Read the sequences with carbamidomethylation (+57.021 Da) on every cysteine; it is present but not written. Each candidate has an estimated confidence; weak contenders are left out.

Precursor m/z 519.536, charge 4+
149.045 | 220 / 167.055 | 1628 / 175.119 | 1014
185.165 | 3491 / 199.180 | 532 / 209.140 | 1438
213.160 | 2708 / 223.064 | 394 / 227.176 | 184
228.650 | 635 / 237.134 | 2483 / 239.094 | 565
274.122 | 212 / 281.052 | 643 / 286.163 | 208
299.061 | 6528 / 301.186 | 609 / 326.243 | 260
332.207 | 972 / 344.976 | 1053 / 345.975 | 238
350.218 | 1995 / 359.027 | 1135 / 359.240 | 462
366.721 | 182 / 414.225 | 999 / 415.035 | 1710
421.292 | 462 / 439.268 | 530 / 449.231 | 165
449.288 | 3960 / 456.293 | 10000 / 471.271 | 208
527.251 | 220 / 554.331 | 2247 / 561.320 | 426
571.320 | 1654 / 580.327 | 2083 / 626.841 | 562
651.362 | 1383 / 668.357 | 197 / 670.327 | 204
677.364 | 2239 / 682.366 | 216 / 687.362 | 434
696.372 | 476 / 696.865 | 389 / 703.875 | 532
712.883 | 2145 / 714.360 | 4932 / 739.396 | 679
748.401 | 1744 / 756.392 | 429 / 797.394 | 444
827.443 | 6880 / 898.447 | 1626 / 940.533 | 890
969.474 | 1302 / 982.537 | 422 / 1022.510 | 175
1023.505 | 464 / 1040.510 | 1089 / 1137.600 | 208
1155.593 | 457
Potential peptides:
1) HVIVMAATNRPNSIDPALR | 0.99
Modifications: none
Elemental formula: C89H151N29O26S
Bond coverage: 12 of 18
Protein match: Transitional endoplasmic reticulum ATPase (VCP, P55072)
Organism: Homo sapiens
Labelled peaks:
149.045 | 220 = unknown / 167.055 | 1628 = unknown / 175.119 | 1014 = y1
185.165 | 3491 = VI-28 internal / 199.180 | 532 = unknown / 209.140 | 1438 = a2
213.160 | 2708 = VI internal / 223.064 | 394 = unknown / 227.176 | 184 = unknown
228.650 | 635 = y4^2 / 237.134 | 2483 = b2 / 239.094 | 565 = unknown
274.122 | 212 = MAA internal / 281.052 | 643 = unknown / 286.163 | 208 = y5^2
299.061 | 6528 = unknown / 301.186 | 609 = unknown / 326.243 | 260 = unknown
332.207 | 972 = b3-18 / 344.976 | 1053 = unknown / 345.975 | 238 = unknown
350.218 | 1995 = b3 / 359.027 | 1135 = unknown / 359.240 | 462 = y3
366.721 | 182 = unknown / 414.225 | 999 = unknown / 415.035 | 1710 = unknown
421.292 | 462 = a4 / 439.268 | 530 = y4-17 / 449.231 | 165 = unknown
449.288 | 3960 = b4 / 456.293 | 10000 = y4 / 471.271 | 208 = unknown
527.251 | 220 = unknown / 554.331 | 2247 = unknown / 561.320 | 426 = unknown
571.320 | 1654 = y5 / 580.327 | 2083 = b5 / 626.841 | 562 = y11^2
651.362 | 1383 = b6 / 668.357 | 197 = y12-18^2 / 670.327 | 204 = unknown
677.364 | 2239 = y12^2 / 682.366 | 216 = unknown / 687.362 | 434 = b13-18^2
696.372 | 476 = unknown / 696.865 | 389 = unknown / 703.875 | 532 = y13-18^2
712.883 | 2145 = y13^2 / 714.360 | 4932 = unknown / 739.396 | 679 = y14-18^2
748.401 | 1744 = y14^2 / 756.392 | 429 = unknown / 797.394 | 444 = unknown
827.443 | 6880 = unknown / 898.447 | 1626 = unknown / 940.533 | 890 = unknown
969.474 | 1302 = unknown / 982.537 | 422 = y9 / 1022.510 | 175 = unknown
1023.505 | 464 = unknown / 1040.510 | 1089 = unknown / 1137.600 | 208 = unknown
1155.593 | 457 = unknown

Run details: The sample derives from Homo sapiens. Experimental condition: run type: fraction series; strain: Hep3B; material: cells; health: hepatocellular carcinoma; method: Q Exactive, data-dependent LC-MS/MS; fraction: fraction 13. Fragmentation = HCD.